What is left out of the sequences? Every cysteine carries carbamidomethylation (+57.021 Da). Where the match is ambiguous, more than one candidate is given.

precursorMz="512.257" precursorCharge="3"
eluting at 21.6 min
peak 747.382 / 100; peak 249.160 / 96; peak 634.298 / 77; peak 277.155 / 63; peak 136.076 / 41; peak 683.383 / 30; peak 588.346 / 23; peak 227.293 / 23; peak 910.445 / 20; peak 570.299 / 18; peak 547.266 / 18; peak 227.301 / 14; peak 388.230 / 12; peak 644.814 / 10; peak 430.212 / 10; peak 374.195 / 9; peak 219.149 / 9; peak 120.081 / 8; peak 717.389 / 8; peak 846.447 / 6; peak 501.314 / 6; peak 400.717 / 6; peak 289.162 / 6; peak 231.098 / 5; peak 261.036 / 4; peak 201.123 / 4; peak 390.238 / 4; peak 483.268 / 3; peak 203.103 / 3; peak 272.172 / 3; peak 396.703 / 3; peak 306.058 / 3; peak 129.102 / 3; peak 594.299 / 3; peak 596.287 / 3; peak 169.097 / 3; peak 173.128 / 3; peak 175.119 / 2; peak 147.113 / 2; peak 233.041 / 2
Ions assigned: 147.113 y1 +K; 596.287 y11^2; 644.814 y12^2 +P; 430.212 y12^3; 129.102 y1-18; 219.149 a2; 120.081 F immonium
Candidate: FVPAEM(+31.99)GTHTVSVK (very weak)

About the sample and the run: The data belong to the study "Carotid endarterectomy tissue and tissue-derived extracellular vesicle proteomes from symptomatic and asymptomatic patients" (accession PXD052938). The sample analysed here came from Homo sapiens. The protein sample was treated with trypsin for digestion. Setup: Orbitrap Exploris 480, HCD.